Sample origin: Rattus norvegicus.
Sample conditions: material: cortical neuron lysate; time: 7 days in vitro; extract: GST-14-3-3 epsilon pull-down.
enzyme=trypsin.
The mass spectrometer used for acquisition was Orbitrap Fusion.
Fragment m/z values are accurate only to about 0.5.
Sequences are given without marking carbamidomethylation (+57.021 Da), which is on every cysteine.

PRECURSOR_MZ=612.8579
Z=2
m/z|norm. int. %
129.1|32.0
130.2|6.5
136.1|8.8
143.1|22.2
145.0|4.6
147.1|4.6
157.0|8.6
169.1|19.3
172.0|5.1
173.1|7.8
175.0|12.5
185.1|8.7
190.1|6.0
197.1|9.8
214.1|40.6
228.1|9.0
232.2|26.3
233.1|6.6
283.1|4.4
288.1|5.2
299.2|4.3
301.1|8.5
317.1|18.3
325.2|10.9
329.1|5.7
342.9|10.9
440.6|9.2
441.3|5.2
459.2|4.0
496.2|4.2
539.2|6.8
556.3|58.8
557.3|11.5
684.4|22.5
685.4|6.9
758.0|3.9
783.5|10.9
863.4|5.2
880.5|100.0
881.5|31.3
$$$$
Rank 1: SSGIPVKPLNGR (very strong)
Modified residues: none | Formula: C53H93N17O16 | Matched intensity: 68% | Cleavages seen: 5 of 11 | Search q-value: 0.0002 | Order not fixed by the main ion series: S1-I4, L9-R12
Annotation: 147.1 [a2]; 157.0 [b2-H2O]; 175.0 [b2 or y1]; 214.1 [b3-H2O or y2-H2O]; 232.2 [y2 or b3]; 317.1 [a4]; 329.1 [y3-NH3]; 342.9 [y6++]; 440.6 [y8++ or b9++]; 441.3 [y4-H2O]; 459.2 [y4]; 539.2 [y5-NH3]; 556.3 [y5]; 557.3 [y5 isotope]; 684.4 [y6]; 685.4 [y6 isotope]; 783.5 [y7]; 863.4 [y8-NH3]; 880.5 [y8]; 881.5 [y8 isotope]